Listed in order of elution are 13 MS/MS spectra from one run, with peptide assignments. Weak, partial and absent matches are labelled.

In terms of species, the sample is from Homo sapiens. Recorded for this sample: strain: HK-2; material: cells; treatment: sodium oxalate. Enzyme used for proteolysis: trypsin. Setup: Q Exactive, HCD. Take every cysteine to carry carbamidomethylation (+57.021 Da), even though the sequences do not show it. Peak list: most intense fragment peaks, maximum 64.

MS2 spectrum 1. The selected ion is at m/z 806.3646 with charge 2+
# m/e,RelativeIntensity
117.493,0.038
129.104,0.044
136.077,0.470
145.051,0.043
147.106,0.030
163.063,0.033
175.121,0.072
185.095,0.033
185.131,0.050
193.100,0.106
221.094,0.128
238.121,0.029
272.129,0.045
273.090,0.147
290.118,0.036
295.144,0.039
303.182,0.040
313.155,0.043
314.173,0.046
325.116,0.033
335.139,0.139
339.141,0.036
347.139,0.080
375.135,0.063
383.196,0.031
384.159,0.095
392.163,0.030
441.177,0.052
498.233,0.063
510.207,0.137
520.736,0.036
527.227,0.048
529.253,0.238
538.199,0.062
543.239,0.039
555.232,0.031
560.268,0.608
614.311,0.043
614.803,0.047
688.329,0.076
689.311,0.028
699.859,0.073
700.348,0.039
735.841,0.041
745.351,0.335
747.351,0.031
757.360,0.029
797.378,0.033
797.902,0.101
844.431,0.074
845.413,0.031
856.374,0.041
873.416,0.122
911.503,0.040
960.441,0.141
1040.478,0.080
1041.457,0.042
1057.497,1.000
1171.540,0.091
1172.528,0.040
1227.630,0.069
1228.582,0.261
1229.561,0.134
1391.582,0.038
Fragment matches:
  175.121 y1+
  303.182 y2+
  560.268 y4+
  688.329 y5+
  745.351 y6+
  873.416 y7+
  960.441 y8+
  1057.497 y9+
  529.253 y9++
  1171.540 y10+
  221.094 b2+
  384.159 b3+
  441.177 b4+
  555.232 b5+
  543.239 y4-NH3+
  856.374 y7-NH3+
  1040.478 y9-NH3+
  520.736 y9-NH3++
  538.199 b5-NH3+
  193.100 a2+
  527.227 a5+
  185.095 PS internal
  295.144 PSQ-H2O internal
  313.155 PSQ internal
  335.139 YGN internal
  498.233 PSQGQ internal
  136.077 immonium Y
Candidates:
1. GYYGNPSQGQPCQR	very high
Modifications: only the fixed ones
Precursor mass error: +15.5 ppm
Precursor neutral mass: 1610.715 Da

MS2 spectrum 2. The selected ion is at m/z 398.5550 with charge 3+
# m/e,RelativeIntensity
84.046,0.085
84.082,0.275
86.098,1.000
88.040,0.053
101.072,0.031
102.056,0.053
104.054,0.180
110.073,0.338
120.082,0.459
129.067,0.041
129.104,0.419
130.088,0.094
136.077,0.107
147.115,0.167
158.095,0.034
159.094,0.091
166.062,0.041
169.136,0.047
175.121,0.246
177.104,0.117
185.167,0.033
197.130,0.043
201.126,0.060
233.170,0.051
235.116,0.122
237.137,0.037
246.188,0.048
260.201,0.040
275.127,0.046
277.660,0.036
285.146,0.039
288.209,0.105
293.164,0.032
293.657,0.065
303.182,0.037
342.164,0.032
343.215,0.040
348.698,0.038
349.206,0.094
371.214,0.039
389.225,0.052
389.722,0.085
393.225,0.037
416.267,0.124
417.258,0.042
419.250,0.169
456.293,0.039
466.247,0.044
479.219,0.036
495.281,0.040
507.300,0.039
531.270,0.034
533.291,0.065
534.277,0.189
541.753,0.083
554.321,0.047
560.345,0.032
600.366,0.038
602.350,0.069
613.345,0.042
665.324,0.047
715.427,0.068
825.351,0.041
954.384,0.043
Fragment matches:
  175.121 y1+
  303.182 y2+
  416.267 y3+
  602.350 y4+
  715.427 y5+
  495.281 y7++
  342.164 b3+
  479.219 b4+
  158.095 y1-NH3+
  293.164 y4-NH3++
  177.104 a2+
  275.127 HH internal
  84.046 immonium Q-NH3
  86.098 immonium L/I
  101.072 immonium Q
  110.073 immonium H
  120.082 immonium F
  159.094 immonium W
Candidates:
1. GFHHLWLQR	high
Modifications: none
Precursor mass error: +14.9 ppm
Precursor neutral mass: 1192.643 Da

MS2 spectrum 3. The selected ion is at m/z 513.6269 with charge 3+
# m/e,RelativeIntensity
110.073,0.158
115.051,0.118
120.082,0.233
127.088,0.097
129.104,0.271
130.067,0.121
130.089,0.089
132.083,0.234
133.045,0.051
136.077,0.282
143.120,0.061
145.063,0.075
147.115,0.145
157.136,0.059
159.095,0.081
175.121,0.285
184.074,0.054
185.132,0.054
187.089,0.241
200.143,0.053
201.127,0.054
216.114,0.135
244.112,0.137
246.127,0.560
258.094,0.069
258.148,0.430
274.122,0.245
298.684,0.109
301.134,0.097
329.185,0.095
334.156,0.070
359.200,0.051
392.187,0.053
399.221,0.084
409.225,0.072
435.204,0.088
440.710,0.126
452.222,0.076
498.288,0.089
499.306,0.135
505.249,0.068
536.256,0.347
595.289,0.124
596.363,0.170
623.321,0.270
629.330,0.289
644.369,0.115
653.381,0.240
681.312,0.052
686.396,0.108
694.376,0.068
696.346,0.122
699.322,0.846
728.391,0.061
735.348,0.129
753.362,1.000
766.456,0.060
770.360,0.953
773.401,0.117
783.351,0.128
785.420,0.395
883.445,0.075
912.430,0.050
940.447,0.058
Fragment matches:
  175.121 y1+
  499.306 y4+
  596.363 y5+
  298.684 y5++
  653.381 y6+
  773.401 b7+
  498.288 b5-H2O+
  110.073 immonium H
Candidates:
1. IHAPPQELGPPVQR	high
Modifications: none
Precursor mass error: +14.5 ppm
Precursor neutral mass: 1537.859 Da

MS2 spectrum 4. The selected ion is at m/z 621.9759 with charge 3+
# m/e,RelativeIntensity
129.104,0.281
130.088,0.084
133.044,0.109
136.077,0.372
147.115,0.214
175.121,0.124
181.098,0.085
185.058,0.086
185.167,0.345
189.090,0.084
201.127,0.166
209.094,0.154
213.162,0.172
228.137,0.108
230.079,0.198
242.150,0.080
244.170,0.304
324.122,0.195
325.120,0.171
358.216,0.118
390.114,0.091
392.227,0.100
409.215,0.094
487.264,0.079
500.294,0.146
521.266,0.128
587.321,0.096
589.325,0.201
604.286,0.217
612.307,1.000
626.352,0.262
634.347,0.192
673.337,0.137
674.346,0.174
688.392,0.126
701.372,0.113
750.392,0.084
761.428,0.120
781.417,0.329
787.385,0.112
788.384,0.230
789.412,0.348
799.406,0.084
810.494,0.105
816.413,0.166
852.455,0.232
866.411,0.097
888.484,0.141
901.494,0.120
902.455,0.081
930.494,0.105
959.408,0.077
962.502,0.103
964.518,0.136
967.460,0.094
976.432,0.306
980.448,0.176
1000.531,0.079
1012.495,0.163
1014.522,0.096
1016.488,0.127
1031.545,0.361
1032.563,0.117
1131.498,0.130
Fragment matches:
  175.121 y1+
  500.294 y4+
  587.321 y5+
  701.372 y6+
  976.432 y8+
  626.352 b5+
  789.412 b6+
  888.484 b7+
  959.408 y8-NH3+
  133.044 immonium C(cam)
  136.077 immonium Y
Candidates:
1. RPMLQYVCDNSPEVR	high
Modifications: only the fixed ones
Precursor mass error: +15.6 ppm
Precursor neutral mass: 1862.906 Da

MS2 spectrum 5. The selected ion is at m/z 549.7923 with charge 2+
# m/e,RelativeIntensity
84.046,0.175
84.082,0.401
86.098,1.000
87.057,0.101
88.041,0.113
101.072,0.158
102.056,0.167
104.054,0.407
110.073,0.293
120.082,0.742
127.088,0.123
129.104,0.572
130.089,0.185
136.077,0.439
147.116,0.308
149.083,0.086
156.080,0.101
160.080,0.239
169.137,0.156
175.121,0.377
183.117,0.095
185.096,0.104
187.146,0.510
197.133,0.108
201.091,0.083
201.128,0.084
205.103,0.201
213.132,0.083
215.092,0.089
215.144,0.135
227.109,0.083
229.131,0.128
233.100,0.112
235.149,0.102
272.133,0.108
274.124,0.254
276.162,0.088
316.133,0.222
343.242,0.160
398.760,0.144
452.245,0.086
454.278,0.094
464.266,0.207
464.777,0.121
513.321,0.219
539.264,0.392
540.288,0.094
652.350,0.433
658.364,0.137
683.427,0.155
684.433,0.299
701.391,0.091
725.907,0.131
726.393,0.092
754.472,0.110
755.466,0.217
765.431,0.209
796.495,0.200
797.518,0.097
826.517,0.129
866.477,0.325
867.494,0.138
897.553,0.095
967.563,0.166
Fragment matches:
  175.121 y1+
  539.264 y4+
  652.350 y5+
  765.431 y6+
  866.477 y7+
  233.100 b2+
  272.133 y2-NH3+
  215.092 b2-H2O+
  316.133 b3-H2O+
  205.103 a2+
  86.098 immonium L/I
  87.057 immonium N
  104.054 immonium M
  136.077 immonium Y
Candidates:
1. MTTLLSYNR	very high
Modifications: none
Precursor mass error: +14.7 ppm
Precursor neutral mass: 1097.570 Da

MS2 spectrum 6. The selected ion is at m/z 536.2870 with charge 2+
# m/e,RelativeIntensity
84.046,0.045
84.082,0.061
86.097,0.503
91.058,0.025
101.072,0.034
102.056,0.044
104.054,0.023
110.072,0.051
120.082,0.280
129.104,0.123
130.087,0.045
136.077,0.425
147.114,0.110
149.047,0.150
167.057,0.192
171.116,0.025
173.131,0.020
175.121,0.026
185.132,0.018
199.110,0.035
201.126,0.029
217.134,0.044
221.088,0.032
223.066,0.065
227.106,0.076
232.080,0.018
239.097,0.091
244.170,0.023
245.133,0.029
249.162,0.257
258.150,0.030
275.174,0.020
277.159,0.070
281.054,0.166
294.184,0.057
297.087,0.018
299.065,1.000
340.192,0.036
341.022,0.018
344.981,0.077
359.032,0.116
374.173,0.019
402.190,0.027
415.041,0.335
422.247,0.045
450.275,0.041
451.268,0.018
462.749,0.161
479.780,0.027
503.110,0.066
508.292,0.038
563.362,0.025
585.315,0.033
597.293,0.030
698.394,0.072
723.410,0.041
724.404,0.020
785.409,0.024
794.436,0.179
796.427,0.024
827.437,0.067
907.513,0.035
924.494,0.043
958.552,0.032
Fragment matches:
  147.114 y1+
  275.174 y2+
  422.247 y3+
  585.315 y4+
  698.394 y5+
  827.437 y6+
  924.494 y7+
  462.749 y7++
  245.133 b2+
  374.173 b3+
  129.104 y1-H2O+
  130.087 y1-NH3+
  258.150 y2-NH3+
  217.134 a2+
  340.192 PEL internal
  84.046 immonium E-H2O
  84.082 immonium K-NH3
  86.097 immonium L/I
  101.072 immonium Q
  102.056 immonium E
  120.082 immonium F
  136.077 immonium Y
Candidates:
1. FPELYFQK	moderate
Precursor neutral mass: 1070.559 Da

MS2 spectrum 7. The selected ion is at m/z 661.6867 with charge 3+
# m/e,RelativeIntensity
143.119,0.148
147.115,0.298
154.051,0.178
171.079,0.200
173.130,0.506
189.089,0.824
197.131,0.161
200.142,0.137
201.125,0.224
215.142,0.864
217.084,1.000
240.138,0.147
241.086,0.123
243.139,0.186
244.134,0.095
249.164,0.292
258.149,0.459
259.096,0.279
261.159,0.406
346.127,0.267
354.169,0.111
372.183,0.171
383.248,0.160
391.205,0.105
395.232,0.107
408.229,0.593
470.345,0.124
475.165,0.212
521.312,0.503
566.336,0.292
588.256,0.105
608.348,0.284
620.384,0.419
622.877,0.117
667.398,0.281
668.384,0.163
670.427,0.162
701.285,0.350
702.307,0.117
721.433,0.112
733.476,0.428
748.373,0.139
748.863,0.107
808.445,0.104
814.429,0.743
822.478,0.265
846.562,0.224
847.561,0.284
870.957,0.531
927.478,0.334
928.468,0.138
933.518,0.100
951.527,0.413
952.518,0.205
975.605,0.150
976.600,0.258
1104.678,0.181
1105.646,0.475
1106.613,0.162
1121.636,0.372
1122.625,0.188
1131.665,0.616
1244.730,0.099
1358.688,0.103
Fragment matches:
  147.115 y1+
  383.248 y3+
  668.384 y6+
  408.229 y7++
  521.312 y9++
  870.957 y16++
  243.139 b2+
  215.142 a2+
Candidates:
1. EIPNGNTSELIFN[Deamidated]AVHVK	very low
2. EIPN[Deamidated]GNTSELIFNAVHVK	very low
3. EIPNGN[Deamidated]TSELIFNAVHVK	very low
Same sequence; the site is what is uncertain.
Precursor neutral mass: 1982.038 Da

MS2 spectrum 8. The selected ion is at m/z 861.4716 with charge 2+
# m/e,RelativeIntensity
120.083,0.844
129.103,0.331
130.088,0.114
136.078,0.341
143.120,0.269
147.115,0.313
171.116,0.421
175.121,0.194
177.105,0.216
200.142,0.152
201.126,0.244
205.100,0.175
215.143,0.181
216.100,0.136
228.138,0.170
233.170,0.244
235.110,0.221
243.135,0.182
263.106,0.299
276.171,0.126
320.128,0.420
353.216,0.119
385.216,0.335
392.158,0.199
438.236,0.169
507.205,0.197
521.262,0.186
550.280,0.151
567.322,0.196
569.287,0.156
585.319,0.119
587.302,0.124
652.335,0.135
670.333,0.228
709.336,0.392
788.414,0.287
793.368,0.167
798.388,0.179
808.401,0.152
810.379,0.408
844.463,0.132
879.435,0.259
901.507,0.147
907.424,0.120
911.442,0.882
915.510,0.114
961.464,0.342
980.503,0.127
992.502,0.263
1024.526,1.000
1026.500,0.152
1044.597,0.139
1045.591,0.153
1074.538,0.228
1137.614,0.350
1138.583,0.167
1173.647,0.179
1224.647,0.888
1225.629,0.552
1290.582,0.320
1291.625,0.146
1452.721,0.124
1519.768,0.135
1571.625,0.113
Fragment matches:
  175.121 y1+
  521.262 y5+
  709.336 y7+
  810.379 y8+
  911.442 y9+
  1024.526 y10+
  1137.614 y11+
  1224.647 y12+
  1452.721 y14+
  171.116 b2+
  385.216 b4+
  585.319 b6+
  793.368 y8-NH3+
  567.322 b6-H2O+
  143.120 a2+
Candidates:
1. GIVDISILTTGMSATSR	very high
Modifications: none
Precursor mass error: +14.9 ppm
Precursor neutral mass: 1720.929 Da

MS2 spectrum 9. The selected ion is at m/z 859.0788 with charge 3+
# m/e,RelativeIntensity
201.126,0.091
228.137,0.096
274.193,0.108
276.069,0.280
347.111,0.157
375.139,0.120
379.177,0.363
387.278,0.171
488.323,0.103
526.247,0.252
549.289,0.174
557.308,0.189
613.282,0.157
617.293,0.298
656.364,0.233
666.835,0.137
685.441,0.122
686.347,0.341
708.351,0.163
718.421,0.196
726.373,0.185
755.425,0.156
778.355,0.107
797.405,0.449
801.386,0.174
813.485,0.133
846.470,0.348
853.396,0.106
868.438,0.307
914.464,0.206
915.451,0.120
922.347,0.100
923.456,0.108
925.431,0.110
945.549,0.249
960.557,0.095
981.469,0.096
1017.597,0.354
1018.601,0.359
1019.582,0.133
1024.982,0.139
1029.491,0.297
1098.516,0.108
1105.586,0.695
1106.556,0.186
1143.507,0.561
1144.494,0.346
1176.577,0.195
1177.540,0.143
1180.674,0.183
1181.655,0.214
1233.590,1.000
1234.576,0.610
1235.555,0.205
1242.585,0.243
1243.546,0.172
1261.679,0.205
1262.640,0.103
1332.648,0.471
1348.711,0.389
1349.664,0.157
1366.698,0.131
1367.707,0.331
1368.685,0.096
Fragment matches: -
Candidates: not identified
Precursor neutral mass: 2574.215 Da

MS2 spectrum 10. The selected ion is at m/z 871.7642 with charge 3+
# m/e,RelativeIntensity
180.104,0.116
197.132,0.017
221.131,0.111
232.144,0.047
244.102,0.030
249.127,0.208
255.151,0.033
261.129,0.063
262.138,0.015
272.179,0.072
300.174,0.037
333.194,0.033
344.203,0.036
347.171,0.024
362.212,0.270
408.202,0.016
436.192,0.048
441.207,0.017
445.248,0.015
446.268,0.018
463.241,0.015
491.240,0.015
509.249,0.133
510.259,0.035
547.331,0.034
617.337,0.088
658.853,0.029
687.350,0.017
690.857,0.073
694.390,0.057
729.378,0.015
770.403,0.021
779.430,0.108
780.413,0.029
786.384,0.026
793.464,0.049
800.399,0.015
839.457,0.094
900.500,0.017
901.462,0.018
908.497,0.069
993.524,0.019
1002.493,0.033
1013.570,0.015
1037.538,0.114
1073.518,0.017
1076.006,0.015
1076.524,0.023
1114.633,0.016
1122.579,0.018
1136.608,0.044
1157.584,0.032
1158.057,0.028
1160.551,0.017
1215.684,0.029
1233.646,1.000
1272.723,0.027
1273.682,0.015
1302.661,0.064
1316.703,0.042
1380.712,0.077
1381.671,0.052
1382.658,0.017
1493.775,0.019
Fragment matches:
  1302.661 y11+
  1002.493 y17++
  300.174 b2+
  463.241 b3+
  272.179 a2+
Candidates:
1. WLYFDALECLPEDKEVLTEDK	moderate
Precursor neutral mass: 2612.271 Da

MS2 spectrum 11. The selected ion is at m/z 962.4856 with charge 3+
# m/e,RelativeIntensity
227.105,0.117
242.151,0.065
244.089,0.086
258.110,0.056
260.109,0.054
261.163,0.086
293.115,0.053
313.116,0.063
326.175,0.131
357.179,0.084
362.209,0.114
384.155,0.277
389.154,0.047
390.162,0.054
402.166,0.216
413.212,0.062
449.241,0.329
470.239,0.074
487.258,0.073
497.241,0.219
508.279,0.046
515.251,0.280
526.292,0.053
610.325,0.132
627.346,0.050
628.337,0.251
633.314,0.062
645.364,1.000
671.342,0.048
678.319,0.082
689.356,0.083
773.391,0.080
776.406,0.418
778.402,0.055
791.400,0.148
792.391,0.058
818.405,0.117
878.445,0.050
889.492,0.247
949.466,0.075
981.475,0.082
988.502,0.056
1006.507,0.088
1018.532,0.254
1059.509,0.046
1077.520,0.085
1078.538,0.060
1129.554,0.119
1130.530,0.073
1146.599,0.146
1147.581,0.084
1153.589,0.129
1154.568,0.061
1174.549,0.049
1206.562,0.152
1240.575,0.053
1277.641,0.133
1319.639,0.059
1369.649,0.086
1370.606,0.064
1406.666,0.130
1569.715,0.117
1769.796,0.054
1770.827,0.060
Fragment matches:
  1147.581 y11+
  791.400 y15++
  1369.649 b26++
  1129.554 y11-H2O+
  1130.530 y11-NH3+
  1277.641 y24-NH3++
Candidates:
1. SEPPASMGLRYNTYVAPGRNASGHHSK picked at isotope +1	very low
2. ANESRLEEADQLYRQ[Deamidated]AISM[Oxidation]RPDFK picked at isotope +1	very low
3. ANESRLEEADQ[Deamidated]LYRQAISM[Oxidation]RPDFK picked at isotope +1	very low
4. AN[Deamidated]ESRLEEADQLYRQAISM[Oxidation]RPDFK picked at isotope +1	very low
Precursor neutral mass: 2884.435 Da (M+1 peak)

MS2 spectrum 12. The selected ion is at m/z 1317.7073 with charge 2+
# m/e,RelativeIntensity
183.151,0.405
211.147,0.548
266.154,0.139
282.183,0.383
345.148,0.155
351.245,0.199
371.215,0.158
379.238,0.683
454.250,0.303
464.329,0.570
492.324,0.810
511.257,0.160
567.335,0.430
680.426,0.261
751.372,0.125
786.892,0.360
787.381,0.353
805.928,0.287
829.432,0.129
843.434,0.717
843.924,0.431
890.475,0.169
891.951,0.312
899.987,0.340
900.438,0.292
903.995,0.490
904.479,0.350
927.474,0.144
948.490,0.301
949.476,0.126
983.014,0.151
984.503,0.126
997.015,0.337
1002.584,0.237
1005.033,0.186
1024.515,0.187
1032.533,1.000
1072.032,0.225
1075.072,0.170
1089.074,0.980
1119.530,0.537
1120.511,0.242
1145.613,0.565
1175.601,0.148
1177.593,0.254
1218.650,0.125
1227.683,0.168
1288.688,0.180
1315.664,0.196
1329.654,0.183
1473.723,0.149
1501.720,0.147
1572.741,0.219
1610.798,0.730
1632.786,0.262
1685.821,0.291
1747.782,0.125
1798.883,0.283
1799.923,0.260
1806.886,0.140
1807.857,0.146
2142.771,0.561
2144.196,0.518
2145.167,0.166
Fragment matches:
  345.148 y2+
  1218.650 y10+
  1632.786 y14+
  1072.032 y19++
  211.147 b2+
  282.183 b3+
  379.238 b4+
  492.324 b5+
  1002.584 b10+
  1610.798 b16+
  805.928 b16++
  903.995 b18++
  997.015 b19++
  1032.533 b20++
  1089.074 b21++
  1145.613 b22++
  1329.654 y11-H2O+
  183.151 a2+
  464.329 a5+
  266.154 PAP internal
  454.250 PVWA internal
  511.257 PGLQD internal
  567.335 PVWAL internal
Candidates:
1. LPAPLPGLQDGEVEGHPVWALIYY	high
Modifications: none
Precursor mass error: +17.9 ppm
Precursor neutral mass: 2633.400 Da

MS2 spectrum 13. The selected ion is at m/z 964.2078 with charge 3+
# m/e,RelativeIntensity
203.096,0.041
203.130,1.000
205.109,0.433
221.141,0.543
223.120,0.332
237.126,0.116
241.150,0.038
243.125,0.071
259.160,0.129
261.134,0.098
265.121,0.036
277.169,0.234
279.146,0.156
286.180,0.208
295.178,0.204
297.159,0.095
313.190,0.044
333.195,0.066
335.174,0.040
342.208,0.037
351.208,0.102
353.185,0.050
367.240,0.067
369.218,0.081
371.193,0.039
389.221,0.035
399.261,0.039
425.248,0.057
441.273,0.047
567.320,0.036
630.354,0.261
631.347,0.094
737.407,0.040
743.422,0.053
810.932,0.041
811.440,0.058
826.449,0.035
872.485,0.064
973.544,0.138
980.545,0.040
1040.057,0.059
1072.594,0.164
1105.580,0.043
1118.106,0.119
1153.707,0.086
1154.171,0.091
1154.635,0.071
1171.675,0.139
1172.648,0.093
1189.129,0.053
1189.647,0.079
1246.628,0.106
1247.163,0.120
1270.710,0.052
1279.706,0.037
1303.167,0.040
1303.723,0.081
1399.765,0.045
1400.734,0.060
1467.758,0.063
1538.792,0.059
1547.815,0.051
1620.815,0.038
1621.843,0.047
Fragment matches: -
Candidates: unassigned
Precursor neutral mass: 2889.602 Da